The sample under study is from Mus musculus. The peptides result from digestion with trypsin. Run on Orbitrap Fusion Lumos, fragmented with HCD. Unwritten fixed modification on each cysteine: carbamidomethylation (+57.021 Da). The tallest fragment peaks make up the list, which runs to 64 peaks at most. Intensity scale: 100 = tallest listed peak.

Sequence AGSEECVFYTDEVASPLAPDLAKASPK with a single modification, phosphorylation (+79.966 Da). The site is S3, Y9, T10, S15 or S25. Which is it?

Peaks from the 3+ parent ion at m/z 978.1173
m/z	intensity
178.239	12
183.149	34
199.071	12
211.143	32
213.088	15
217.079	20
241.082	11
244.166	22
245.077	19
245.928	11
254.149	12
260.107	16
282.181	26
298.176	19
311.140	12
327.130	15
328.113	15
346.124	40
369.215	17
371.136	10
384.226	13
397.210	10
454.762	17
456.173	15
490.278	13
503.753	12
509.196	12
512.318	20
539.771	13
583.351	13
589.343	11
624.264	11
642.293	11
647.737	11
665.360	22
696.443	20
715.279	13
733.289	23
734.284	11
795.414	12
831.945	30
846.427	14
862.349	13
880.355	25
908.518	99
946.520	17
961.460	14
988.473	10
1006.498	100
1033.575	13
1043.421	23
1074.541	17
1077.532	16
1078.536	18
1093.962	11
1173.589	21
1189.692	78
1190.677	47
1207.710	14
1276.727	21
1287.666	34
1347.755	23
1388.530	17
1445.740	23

Looking at y9 at 1006.498, y10 at 1077.532 and y12 at 1287.666, the match is with S25, not with S15. Evidence: y9 at 1006.498, y12 at 1287.666 and y14 at 1445.740. Fits S25. Does not fit T10. Judged by y9 at 1006.498, y12 at 1287.666 and y14 at 1445.740, the fit is to S25 and not to Y9. Assigned site S25: AGSEECVFYTDEVASPLAPDLAKAS[Phospho]PK.

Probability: 0.99
Peak identities: 183.149 = internal-PL-CO; 211.143 = internal-PL; 213.088 = internal-PD; 244.166 = y2; 245.077 = internal-DE; 260.107 = internal-CV; 282.181 = internal-PLA; 298.176 = internal-SPL; 311.140 = internal-FY; 327.130 = b4-H2O; 328.113 = internal-SEE-H2O; 346.124 = internal-SEE; 369.215 = internal-ASPL; 384.226 = y4-H3PO4; 397.210 = internal-LAPD; 454.762 = y9-H3PO4^2; 456.173 = b5-H2O; 490.278 = y10-H3PO4^2; 503.753 = y9^2; 512.318 = y5-H3PO4; 583.351 = y6-H3PO4; 696.443 = y7-H3PO4; 715.279 = b7-H2O; 733.289 = b7; 862.349 = b8-H2O; 880.355 = b8; 908.518 = y9-H3PO4; 988.473 = y9-H2O; 1006.498 = y9; 1043.421 = b9; 1077.532 = y10; 1078.536 = y10 iso1; 1173.589 = y11-NH3; 1189.692 = y12-H3PO4; 1276.727 = y13-H3PO4; 1287.666 = y12; 1347.755 = y14-H3PO4; 1388.530 = b12; 1445.740 = y14